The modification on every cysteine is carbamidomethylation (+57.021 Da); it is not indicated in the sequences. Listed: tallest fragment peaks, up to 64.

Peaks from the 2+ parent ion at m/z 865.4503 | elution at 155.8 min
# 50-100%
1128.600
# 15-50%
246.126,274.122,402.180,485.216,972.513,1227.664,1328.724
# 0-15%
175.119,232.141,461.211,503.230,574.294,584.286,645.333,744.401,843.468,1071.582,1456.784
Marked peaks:
  175.119 y1
  232.141 y2
  246.126 a2
  274.122 b2
  402.180 b3
  461.211 y4
  485.216 b4-H2O
  503.230 b4
  574.294 y5
  584.286 b5-H2O
  645.333 y6
  744.401 y7
  843.468 y8
  972.513 y9
  1071.582 y10
  1128.600 y11
  1227.664 y12
  1328.724 y13
  1456.784 y14
Matches:
1) CLQTVGVEVVALNDGR, 99%
Mass error: +1.8 ppm
Share of listed intensity explained: 100%
Backbone bonds with an ion: 13 of 15
From protein: Chemotaxis protein (PP_4393, Q88ER0)
Position in protein: 198-213
Precursor neutral mass: 1728.886 Da
Order not shown by the fragments: C1-L2, N13-D14

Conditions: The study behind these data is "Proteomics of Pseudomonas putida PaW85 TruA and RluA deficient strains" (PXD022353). The biological material was derived from Pseudomonas putida KT2440. Sample details: strain: PaW85 (KT2440 isogenic); material: whole cells; genotype: wild type; medium: M9 glucose + casamino acids; time: mid-log phase. The protease here was trypsin. Instrument of acquisition: LTQ Orbitrap XL.